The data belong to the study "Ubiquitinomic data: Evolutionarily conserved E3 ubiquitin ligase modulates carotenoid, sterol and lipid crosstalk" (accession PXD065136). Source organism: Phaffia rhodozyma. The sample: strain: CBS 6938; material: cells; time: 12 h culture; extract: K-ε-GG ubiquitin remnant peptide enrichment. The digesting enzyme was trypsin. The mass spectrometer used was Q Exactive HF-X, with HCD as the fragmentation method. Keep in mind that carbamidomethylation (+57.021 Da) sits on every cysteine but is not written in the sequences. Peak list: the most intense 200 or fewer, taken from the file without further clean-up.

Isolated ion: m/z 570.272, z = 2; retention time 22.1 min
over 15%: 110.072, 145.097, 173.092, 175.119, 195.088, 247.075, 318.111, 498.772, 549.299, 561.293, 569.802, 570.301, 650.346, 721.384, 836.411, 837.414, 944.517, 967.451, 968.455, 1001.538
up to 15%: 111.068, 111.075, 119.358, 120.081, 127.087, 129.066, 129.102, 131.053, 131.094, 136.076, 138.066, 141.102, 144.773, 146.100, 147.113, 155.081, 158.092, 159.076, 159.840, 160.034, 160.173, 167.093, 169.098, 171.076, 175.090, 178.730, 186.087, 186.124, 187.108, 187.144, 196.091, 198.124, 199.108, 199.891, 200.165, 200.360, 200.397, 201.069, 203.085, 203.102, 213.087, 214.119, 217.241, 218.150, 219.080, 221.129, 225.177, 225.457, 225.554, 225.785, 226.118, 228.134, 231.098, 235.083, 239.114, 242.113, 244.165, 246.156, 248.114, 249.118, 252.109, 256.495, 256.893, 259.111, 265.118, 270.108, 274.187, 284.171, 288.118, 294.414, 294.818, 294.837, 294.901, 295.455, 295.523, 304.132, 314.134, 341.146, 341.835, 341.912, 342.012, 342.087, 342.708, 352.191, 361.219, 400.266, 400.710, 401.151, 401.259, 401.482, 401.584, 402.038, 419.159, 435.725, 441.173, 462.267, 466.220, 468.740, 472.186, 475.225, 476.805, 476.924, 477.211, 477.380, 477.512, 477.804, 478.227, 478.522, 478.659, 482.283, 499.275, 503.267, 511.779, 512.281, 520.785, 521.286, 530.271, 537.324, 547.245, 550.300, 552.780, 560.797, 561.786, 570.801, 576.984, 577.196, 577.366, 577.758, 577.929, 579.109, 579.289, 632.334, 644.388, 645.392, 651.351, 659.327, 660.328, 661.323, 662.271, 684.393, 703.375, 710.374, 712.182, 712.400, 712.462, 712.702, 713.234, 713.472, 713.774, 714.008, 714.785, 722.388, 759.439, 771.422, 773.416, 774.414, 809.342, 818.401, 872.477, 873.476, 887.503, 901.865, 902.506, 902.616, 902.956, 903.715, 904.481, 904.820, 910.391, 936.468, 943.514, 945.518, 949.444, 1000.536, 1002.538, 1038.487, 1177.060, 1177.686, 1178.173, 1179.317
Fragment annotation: 145.097 a2, 146.100 a2 iso1, 155.081 b2-H2O, 158.092 y1-NH3, 169.098 internal SV-H2O, 173.092 b2, 175.090 internal AM-CO, 175.119 y1, 187.108 internal SV, 203.085 internal AM, 219.080 internal MD-CO, 247.075 internal MD, 270.108 internal DAT-H2O, 274.187 y2, 288.118 internal DAT, 304.132 b3, 318.111 internal AMD, 352.191 y7-H2O 2+, 361.219 y3, 401.151 b4-H2O, 419.159 b4, 462.267 y4, 472.186 b5-H2O, 475.225 y9-H2O 2+, 549.299 y5, 550.300 y5 iso1, 632.334 y6-H2O, 650.346 y6, 651.351 y6 iso1, 703.375 y7-H2O, 721.384 y7, 722.388 y7 iso1, 818.401 y8-H2O, 836.411 y8, 837.414 y8 iso1, 949.444 y9-H2O, 967.451 y9, 968.455 y9 iso1, 1038.487 y10
Candidate: TAMDATSTSVR
Certainty: 99%
Modifications: none | Molecular formula: C44H78N14O19S | Intensity explained: 44% | Backbone bonds with an ion: 10 of 10 | Taxon: Phaffia rhodozyma | Residues the ladder does not order: none